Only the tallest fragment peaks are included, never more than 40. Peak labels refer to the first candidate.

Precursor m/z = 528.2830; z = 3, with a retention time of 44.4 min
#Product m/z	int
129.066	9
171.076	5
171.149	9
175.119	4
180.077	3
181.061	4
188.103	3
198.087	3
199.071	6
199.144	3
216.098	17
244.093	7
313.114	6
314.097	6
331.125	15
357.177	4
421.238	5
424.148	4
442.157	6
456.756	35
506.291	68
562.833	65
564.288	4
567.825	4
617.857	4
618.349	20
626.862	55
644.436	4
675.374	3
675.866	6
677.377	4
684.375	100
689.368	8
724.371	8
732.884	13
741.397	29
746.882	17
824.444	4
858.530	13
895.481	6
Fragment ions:
175.119 → y1
421.238 → y6^2+
456.756 → y7^2+
506.291 → y8^2+
562.833 → y9^2+
626.862 → y10^2+
684.375 → y11^2+
741.397 → y12^2+
216.098 → b2
331.125 → b3
564.288 → y4-17
677.377 → y5-17
824.444 → y6-17
895.481 → y7-17
617.857 → y10-18^2+
618.349 → y10-17^2+
675.374 → y11-18^2+
675.866 → y11-17^2+
732.884 → y12-17^2+
198.087 → b2-18
199.071 → b2-17
313.114 → b3-18
314.097 → b3-17
442.157 → b4-17
188.103 → a2
244.093 → internal DQ
357.177 → internal DQL
Peptide: TNDQLVAFLSRYR
Probability: 0.99
Theoretical neutral mass: 1581.8263 Da
Backbone bonds with an ion: 8 of 12
Order taken from the database: F8-Y12

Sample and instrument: Tandem mass spectra were obtained by HCD. No biological sample was used; the peptides were synthesised.